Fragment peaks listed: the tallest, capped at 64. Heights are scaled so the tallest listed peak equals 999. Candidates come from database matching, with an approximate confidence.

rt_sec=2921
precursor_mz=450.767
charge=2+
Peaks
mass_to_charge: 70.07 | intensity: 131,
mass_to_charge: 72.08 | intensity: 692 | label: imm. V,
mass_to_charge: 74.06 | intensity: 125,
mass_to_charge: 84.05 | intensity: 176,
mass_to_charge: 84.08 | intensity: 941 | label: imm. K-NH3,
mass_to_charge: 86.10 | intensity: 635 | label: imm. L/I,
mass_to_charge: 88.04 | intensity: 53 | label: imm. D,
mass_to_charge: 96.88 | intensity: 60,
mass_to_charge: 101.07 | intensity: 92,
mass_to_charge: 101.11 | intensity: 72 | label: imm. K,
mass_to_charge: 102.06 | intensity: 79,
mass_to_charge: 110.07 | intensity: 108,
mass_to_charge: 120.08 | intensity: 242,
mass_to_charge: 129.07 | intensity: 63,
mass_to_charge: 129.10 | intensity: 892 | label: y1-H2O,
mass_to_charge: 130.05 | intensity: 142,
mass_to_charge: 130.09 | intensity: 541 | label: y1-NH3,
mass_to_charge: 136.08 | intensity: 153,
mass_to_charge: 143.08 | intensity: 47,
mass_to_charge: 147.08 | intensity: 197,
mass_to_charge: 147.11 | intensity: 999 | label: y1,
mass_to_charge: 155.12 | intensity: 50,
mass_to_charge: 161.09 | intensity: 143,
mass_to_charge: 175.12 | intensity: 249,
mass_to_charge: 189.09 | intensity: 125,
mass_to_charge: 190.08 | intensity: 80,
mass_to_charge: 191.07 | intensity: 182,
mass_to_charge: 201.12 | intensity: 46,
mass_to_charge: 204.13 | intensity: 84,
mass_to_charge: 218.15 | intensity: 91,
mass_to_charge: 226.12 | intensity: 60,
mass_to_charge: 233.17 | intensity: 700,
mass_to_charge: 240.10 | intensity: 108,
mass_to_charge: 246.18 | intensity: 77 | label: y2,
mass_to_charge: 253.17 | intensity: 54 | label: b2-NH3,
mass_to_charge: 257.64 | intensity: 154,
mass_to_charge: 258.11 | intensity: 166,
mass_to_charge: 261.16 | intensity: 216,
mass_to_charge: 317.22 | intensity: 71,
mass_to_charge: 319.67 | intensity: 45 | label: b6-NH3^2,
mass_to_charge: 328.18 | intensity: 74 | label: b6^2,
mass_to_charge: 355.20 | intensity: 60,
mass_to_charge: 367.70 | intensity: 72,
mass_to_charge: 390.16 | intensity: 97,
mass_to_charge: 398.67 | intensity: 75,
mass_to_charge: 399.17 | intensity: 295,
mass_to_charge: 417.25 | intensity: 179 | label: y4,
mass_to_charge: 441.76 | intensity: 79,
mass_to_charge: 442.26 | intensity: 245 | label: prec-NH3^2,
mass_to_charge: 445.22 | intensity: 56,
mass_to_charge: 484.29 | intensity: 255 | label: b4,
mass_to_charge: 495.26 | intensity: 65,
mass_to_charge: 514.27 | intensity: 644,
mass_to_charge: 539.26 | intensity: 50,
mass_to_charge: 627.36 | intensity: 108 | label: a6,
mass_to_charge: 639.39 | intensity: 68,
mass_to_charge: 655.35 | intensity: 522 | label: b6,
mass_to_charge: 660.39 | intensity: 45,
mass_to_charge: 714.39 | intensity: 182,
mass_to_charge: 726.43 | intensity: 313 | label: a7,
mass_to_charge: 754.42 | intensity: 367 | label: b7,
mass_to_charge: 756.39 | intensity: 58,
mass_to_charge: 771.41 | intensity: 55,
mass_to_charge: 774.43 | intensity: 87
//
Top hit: LRVDNGVK
Estimated confidence: 0.85
Close rivals: -
Modifications: none; Elemental formula: C38H69N13O12; Intensity explained: 54%; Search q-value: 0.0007; Protein match: Eukaryotic translation initiation factor 2A (YGR054W, P53235); Taxon: Saccharomyces cerevisiae

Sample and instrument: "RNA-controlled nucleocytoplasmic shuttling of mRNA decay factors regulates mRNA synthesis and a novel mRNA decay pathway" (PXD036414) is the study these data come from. Species: Saccharomyces cerevisiae. Conditions of this sample: treatment: anti-FLAG pull-down (bait Xrn1-FLAG); extract: SDS-PAGE in-gel tryptic digest. Digestion: trypsin. Precursors were fragmented using HCD; instrument: Q Exactive.